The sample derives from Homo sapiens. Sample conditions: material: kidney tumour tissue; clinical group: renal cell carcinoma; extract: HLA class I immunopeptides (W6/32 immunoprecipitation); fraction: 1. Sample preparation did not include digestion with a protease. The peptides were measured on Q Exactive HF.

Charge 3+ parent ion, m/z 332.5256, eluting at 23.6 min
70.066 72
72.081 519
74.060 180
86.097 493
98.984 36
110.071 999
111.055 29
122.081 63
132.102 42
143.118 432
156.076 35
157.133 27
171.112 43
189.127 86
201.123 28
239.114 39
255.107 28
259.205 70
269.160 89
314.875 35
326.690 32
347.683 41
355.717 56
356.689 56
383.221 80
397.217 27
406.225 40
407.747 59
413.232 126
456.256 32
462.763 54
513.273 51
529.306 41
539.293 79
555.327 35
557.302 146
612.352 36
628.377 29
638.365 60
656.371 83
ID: AVDRAITHL
Confidence: 85%
Close rivals: AVERAVTHL, probability 15%
Modifications: none
Theoretical neutral mass: 994.5560 Da
Intensity explained: 70%
Bonds covered: 6 of 8
Protein's organism: Homo sapiens
Neutral mass: 994.555 Da
Order not fixed by the main ion series: R4-A5, I6-T7
Annotation, assuming the first: 132.102: y1 +L, 269.160: y2 +H, 355.717: y6^2, 413.232: y7^2 +D, 462.763: y8^2 +V, 171.112: b2 +AV, 513.273: b5 +DRA, 143.118: a2, 239.114: TH internal, 456.256: DRAI internal, 72.081: imm V, 74.060: imm T, 86.097: imm L/I, 110.071: imm H